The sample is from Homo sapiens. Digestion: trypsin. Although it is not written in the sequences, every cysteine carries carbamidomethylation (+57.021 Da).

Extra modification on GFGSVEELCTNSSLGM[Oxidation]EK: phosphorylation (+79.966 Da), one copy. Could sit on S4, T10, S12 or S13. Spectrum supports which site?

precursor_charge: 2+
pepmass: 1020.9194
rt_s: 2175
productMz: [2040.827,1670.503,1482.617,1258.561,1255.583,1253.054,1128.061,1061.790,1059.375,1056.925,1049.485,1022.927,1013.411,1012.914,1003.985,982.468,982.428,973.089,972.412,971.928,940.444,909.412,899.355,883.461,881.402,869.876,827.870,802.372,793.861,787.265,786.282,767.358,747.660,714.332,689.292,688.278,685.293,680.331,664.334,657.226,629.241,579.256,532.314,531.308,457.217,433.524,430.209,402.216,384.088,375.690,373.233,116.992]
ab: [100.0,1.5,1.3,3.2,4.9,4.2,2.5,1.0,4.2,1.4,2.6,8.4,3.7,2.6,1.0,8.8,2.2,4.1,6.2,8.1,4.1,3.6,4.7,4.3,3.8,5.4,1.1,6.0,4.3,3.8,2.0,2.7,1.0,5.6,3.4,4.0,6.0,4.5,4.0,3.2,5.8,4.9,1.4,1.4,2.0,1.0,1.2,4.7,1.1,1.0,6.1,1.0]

b8 at 899.355, y9 at 982.468 and y11 at 1255.583: consistent with S4, not with T10. Checked against b8 at 899.355, y9 at 982.468 and y11 at 1255.583: S4 fits, no fit for S12. The site that agrees with b8 at 899.355, y9 at 982.468 and y11 at 1255.583 is S4 and not S13. Localized to S4: GFGS[Phospho]VEELCTNSSLGM[Oxidation]EK.

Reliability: 99%
Fragment assignments: p at 2040.827, y9 at 982.468, p-H3PO4^2+ at 971.928, y16-H3PO4^2+ at 869.876, y11 at 1255.583, b8 at 899.355, y6 at 680.331, b9 at 1059.375, y8 at 881.402, b6 at 657.226, y7 at 767.358, b7 at 786.282, b5-H3PO4 at 430.209